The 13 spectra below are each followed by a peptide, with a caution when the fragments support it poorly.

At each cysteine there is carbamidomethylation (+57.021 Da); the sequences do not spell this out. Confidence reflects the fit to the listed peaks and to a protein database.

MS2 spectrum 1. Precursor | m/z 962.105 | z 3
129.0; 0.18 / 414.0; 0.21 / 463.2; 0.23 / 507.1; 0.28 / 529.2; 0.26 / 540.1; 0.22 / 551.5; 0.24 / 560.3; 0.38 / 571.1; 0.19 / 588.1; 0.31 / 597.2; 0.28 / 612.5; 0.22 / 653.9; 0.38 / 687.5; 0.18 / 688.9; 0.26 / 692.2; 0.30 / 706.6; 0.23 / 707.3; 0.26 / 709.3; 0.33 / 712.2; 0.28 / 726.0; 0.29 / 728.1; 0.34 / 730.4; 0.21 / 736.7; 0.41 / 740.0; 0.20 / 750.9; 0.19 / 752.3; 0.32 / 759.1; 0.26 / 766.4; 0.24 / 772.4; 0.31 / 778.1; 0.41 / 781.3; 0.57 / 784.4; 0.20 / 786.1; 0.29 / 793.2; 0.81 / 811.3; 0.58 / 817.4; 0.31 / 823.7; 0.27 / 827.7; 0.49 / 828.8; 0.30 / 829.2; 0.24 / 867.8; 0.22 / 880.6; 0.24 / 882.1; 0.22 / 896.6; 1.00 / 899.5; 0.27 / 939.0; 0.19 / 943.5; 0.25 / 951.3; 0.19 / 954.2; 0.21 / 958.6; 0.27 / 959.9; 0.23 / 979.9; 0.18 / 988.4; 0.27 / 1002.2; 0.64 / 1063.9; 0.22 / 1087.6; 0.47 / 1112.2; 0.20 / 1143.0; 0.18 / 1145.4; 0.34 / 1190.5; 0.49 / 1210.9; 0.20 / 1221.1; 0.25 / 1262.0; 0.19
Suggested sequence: no reliable match

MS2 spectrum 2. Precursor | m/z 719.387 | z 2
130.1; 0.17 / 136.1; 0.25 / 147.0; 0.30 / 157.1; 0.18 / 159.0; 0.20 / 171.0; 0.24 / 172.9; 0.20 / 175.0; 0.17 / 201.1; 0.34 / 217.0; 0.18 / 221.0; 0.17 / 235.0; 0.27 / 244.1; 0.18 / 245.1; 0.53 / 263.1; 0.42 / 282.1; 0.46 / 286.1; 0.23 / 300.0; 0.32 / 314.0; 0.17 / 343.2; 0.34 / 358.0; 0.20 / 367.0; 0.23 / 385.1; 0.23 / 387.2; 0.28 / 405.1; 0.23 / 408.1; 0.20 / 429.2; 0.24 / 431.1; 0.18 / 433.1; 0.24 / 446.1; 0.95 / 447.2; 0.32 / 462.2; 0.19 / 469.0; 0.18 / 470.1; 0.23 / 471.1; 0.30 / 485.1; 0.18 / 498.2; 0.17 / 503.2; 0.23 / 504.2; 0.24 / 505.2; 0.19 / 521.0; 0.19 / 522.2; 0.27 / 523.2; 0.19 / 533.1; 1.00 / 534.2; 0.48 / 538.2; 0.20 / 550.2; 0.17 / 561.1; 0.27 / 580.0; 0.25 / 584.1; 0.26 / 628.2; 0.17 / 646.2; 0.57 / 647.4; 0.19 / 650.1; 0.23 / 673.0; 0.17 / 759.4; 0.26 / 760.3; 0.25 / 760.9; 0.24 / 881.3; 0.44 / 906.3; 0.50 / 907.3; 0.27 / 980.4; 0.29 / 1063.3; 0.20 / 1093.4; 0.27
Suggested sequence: FDLGVFIISPSDK
Posterior probability: 0.95
Formula: C68H104N14O20
Ion assignments:
* 147.0 = y1
* 235.0 = a2
* 263.1 = b2
* 358.0 = b3-H2O
* 405.1 = a4
* 433.1 = b4
* 446.1 = y4
* 447.2 = y4 isotope
* 503.2 = y9++
* 504.2 = a5
* 533.1 = y5
* 534.2 = y5 isotope
* 628.2 = y6-H2O
* 646.2 = y6
* 647.4 = y6 isotope
* 759.4 = y7
* 906.3 = y8
* 907.3 = y8 isotope

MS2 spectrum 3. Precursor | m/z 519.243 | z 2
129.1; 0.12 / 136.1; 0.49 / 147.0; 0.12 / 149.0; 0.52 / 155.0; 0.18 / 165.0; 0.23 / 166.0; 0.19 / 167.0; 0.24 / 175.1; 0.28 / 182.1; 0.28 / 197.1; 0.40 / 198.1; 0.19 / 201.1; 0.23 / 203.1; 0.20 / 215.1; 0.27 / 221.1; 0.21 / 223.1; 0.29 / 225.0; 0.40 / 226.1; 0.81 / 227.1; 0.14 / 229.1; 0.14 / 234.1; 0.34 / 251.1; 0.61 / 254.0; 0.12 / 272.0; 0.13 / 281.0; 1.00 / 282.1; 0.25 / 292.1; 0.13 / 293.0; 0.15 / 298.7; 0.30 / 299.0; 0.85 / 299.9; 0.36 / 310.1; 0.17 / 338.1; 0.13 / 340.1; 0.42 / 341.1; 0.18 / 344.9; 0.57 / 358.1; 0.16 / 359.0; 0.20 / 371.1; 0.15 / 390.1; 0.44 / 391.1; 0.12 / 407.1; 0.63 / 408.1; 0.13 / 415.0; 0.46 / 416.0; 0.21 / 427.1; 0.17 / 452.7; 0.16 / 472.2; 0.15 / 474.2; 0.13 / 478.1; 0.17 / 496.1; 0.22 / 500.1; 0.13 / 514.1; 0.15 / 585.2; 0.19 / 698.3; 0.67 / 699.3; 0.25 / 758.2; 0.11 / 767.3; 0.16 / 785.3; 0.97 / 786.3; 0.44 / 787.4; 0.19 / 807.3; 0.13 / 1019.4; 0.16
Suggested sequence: EIDSSVPQY
Posterior probability: 0.80
Ion assignments:
* 136.1 = imm(Y)
* 182.1 = y1
* 215.1 = a2
* 225.0 = b2-H2O
* 292.1 = y2-H2O
* 293.0 = y2-NH3
* 310.1 = y2
* 340.1 = b3-H2O
* 358.1 = b3
* 407.1 = y3
* 408.1 = y3 isotope
* 427.1 = b4-H2O
* 514.1 = b5-H2O

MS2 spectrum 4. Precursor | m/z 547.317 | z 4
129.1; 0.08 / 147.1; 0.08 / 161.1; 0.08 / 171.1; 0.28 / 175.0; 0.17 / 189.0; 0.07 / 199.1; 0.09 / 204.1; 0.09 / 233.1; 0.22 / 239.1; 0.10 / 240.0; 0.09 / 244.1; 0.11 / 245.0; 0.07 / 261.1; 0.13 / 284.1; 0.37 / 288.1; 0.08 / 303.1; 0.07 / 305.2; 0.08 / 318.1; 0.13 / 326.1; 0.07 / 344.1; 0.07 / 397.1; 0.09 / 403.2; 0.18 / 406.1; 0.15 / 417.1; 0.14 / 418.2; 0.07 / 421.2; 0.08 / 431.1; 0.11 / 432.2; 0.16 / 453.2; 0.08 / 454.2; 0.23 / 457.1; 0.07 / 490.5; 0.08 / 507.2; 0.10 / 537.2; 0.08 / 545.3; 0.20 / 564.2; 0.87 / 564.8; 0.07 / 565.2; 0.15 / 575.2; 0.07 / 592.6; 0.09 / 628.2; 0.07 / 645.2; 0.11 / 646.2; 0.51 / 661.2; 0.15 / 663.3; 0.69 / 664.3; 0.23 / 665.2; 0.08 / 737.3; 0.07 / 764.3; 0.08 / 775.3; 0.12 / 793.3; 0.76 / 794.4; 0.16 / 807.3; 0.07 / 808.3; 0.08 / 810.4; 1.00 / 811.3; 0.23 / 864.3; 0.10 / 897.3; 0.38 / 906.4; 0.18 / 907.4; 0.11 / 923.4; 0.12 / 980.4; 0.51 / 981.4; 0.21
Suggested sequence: unknown

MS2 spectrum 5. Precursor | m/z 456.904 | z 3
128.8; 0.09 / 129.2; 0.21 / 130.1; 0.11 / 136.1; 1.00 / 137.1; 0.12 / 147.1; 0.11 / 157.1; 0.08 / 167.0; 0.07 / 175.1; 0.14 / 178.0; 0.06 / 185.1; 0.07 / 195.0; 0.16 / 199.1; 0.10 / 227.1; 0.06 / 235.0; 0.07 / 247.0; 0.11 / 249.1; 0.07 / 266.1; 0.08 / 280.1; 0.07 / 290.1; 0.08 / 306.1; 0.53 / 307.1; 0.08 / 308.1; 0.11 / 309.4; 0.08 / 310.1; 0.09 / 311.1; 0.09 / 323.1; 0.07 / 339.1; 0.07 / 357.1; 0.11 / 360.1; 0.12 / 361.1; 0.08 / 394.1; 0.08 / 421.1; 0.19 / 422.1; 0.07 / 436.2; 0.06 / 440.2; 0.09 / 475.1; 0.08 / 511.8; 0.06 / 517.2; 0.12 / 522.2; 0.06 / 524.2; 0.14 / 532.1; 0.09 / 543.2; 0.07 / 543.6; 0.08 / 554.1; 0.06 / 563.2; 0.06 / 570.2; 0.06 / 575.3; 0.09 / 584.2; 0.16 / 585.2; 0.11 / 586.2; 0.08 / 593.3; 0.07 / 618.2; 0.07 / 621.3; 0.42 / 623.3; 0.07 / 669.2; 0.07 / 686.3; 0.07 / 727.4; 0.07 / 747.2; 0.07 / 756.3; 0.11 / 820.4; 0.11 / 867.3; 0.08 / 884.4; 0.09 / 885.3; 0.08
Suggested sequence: ILGHQSYLM(+15.99)YK
Posterior probability: 0.80
Ion assignments:
* 129.2 = y1-H2O
* 136.1 = imm(Y)
* 147.1 = y1
* 199.1 = a2
* 227.1 = b2
* 310.1 = y2
* 421.1 = b4
* 422.1 = b4 isotope
* 440.2 = y3-NH3
* 475.1 = y7++
* 543.6 = y8++
* 570.2 = y4
* 820.4 = y6

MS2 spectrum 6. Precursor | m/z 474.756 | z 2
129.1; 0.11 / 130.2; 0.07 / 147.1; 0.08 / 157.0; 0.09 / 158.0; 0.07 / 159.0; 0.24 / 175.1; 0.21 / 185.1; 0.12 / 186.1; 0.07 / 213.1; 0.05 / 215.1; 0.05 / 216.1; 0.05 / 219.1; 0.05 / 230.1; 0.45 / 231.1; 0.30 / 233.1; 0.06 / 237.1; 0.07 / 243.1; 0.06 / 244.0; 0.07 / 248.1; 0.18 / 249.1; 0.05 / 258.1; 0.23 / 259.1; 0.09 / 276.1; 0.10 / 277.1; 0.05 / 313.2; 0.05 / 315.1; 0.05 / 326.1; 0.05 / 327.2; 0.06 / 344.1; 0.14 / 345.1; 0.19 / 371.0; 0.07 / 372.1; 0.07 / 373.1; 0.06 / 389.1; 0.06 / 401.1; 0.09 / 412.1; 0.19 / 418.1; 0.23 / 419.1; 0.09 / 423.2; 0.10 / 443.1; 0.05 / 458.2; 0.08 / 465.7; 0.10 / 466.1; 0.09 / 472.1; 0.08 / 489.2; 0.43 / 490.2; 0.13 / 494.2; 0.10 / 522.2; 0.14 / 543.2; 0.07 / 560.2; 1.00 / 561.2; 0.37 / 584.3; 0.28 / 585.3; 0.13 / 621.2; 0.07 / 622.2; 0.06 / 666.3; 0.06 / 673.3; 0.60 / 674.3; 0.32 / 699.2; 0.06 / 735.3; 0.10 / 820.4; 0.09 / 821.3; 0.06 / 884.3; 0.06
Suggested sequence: QFIAAGWR
Posterior probability: 0.98
Formula: C45H65N13O10
Ion assignments:
* 157.0 = y1-H2O
* 159.0 = imm(W)
* 175.1 = y1
* 248.1 = a2
* 258.1 = b2-H2O
* 276.1 = b2
* 344.1 = y2-NH3
* 372.1 = b3-NH3
* 389.1 = b3
* 401.1 = y3-NH3
* 418.1 = y3
* 419.1 = y3 isotope
* 443.1 = b4-NH3
* 465.7 = p-H2O++
* 472.1 = y4-NH3
* 489.2 = y4
* 490.2 = y4 isotope
* 543.2 = y5-NH3
* 560.2 = y5
* 561.2 = y5 isotope
* 673.3 = y6
* 674.3 = y6 isotope
* 820.4 = y7

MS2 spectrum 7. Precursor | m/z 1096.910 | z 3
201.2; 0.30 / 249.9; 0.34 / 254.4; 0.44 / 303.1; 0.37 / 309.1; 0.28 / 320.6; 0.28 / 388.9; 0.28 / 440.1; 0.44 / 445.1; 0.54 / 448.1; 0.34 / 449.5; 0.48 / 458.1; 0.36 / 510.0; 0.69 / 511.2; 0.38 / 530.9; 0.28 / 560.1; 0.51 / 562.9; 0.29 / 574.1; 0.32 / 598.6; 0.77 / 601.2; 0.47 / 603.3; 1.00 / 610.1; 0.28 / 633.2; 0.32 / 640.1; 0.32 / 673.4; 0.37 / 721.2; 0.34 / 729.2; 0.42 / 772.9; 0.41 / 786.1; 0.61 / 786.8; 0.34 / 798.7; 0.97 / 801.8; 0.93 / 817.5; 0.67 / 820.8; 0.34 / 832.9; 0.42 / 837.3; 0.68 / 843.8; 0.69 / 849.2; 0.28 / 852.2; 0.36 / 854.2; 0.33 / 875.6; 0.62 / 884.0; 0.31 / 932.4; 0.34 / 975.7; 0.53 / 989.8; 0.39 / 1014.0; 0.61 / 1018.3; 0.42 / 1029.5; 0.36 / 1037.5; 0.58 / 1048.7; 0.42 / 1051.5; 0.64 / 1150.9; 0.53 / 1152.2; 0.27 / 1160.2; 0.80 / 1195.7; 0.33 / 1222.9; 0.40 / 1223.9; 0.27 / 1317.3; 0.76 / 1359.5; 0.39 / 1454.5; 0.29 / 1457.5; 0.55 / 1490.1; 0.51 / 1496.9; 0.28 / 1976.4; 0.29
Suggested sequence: unidentified

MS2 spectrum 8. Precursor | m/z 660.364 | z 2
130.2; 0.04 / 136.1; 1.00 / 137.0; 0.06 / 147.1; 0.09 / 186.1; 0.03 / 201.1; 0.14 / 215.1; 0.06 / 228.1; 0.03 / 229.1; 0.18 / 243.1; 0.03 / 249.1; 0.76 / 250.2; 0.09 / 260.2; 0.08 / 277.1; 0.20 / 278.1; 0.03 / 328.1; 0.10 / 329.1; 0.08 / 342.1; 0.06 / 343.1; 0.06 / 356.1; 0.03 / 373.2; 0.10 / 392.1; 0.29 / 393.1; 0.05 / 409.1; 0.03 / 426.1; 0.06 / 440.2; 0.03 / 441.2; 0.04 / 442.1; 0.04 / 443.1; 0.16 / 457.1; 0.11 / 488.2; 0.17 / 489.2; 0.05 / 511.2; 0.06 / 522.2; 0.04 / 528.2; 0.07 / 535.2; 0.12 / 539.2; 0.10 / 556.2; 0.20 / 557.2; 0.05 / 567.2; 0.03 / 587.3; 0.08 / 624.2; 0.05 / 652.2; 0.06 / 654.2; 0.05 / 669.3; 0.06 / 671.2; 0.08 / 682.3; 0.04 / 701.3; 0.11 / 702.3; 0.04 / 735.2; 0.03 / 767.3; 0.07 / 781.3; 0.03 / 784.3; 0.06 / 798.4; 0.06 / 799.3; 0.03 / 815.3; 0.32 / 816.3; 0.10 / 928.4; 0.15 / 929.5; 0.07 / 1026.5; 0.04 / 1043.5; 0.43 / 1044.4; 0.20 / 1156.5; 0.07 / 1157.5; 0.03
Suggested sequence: VYELNPSEKLK
Posterior probability: 0.45
Ion assignments:
* 136.1 = imm(Y)
* 147.1 = y1
* 243.1 = y2-NH3
* 260.2 = y2
* 392.1 = b3
* 393.1 = b3 isotope
* 587.3 = y5-NH3 or b10++
* 701.3 = y6
* 702.3 = y6 isotope
* 798.4 = y7-NH3
* 799.3 = y7-NH3 isotope
* 815.3 = y7
* 816.3 = y7 isotope
* 928.4 = y8
* 929.5 = y8 isotope
* 1043.5 = b9-NH3
* 1044.4 = b9-NH3 isotope
* 1156.5 = b10-NH3
* 1157.5 = b10-NH3 isotope

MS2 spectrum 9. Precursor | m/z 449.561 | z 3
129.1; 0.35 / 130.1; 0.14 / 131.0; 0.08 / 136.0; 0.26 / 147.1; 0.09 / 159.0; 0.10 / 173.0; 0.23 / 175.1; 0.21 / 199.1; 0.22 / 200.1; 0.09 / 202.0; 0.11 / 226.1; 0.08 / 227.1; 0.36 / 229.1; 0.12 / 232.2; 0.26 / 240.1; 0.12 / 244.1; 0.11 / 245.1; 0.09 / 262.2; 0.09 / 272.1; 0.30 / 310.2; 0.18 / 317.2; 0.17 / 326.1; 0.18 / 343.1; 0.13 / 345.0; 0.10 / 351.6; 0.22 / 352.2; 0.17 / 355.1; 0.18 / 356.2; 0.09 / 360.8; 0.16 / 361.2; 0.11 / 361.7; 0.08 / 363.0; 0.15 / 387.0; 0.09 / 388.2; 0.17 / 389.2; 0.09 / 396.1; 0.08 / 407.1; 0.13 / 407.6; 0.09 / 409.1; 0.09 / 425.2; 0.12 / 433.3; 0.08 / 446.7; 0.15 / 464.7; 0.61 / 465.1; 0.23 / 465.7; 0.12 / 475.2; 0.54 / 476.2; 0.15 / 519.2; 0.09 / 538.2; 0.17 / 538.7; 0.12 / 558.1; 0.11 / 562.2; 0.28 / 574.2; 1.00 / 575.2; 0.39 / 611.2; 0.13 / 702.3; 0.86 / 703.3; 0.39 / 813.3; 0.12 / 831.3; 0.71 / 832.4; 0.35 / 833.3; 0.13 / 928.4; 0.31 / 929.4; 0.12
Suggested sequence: no peptide assigned

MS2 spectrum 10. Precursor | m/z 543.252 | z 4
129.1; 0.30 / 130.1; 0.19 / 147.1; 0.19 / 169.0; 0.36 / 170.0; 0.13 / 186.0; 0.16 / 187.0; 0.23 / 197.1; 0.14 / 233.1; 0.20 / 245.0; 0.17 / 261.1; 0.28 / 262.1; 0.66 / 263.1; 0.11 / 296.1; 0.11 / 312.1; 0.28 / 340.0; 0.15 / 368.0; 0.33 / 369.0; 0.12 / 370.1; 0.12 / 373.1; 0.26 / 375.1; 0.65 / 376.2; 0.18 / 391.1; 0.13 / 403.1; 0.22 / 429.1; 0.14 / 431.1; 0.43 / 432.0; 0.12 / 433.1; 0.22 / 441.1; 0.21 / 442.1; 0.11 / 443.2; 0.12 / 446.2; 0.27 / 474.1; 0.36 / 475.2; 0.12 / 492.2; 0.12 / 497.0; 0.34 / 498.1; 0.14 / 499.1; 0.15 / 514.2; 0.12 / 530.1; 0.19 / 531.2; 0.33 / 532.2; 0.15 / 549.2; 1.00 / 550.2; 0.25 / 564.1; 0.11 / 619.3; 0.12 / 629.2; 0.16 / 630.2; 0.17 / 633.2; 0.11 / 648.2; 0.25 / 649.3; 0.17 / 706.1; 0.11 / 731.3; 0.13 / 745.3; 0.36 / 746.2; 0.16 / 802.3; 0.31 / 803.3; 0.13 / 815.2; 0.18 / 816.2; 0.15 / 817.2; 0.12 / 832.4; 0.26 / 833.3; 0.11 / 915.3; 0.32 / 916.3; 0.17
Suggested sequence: unassigned

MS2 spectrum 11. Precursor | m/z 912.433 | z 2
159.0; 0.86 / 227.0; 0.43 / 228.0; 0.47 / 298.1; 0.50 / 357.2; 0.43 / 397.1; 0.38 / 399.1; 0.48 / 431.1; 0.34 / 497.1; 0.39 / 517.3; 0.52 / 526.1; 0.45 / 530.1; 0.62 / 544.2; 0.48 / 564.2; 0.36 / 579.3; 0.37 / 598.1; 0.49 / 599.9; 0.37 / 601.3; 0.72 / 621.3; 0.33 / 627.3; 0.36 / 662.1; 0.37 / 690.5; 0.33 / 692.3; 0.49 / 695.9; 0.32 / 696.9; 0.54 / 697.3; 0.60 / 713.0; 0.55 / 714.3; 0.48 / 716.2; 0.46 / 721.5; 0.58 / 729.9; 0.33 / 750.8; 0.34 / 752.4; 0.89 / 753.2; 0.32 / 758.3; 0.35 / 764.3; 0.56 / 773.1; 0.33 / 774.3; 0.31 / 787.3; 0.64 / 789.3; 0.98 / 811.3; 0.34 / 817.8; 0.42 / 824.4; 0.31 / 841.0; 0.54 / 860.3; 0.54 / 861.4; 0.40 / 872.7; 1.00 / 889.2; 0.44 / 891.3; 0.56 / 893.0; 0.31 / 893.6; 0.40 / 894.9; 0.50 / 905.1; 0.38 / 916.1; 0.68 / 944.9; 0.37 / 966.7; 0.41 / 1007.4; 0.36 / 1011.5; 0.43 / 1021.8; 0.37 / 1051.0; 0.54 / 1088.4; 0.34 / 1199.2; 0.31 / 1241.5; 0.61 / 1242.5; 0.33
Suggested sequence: no reliable match

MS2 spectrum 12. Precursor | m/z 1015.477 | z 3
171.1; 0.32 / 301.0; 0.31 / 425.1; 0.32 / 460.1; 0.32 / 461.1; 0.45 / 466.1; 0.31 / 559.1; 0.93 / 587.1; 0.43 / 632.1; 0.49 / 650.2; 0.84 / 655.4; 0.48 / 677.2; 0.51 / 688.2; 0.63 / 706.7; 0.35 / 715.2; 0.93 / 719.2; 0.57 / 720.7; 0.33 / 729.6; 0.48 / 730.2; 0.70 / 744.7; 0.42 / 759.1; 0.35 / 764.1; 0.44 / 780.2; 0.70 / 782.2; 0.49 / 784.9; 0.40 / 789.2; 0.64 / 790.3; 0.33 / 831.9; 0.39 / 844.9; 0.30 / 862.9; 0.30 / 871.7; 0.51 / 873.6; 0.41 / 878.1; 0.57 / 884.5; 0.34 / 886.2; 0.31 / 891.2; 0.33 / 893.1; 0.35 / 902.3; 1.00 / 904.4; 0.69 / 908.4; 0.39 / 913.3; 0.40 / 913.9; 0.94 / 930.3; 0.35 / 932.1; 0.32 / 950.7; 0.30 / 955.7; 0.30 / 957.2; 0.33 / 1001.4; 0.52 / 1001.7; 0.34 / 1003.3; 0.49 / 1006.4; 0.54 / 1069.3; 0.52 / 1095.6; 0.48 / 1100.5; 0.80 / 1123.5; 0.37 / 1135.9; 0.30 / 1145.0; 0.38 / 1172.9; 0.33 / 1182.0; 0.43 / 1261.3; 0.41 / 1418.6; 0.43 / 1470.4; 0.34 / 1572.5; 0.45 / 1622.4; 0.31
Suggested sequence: no confident match

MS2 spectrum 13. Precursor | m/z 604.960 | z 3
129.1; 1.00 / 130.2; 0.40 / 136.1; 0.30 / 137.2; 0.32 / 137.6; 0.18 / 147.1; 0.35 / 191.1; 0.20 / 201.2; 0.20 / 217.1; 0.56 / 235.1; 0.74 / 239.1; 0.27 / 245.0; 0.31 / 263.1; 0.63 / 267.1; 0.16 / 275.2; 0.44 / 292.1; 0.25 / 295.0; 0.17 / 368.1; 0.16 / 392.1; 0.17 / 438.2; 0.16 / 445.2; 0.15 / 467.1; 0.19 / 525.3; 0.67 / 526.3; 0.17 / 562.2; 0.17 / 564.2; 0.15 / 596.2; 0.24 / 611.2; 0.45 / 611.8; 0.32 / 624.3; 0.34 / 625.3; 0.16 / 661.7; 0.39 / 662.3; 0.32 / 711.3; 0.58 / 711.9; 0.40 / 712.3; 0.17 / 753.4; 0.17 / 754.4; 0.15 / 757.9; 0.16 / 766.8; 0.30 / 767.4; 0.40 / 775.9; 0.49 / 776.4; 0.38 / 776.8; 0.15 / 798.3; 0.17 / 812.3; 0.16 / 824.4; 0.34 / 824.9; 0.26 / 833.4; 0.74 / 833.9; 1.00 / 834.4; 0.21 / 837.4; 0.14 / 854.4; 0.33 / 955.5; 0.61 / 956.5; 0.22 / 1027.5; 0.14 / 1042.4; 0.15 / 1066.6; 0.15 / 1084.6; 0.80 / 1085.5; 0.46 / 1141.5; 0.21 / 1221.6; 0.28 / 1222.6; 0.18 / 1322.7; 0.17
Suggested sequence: unknown

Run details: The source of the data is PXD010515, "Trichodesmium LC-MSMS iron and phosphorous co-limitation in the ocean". Taxonomy: Trichodesmium erythraeum IMS101. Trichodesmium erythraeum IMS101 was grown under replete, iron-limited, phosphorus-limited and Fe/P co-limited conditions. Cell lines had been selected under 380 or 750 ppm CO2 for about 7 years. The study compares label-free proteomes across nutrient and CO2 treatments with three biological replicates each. Sample conditions: strain: IMS101. The enzyme used for digestion was trypsin. The instrument used was Orbitrap Fusion. Low-resolution MS/MS; allow 0.5 m/z on fragment masses.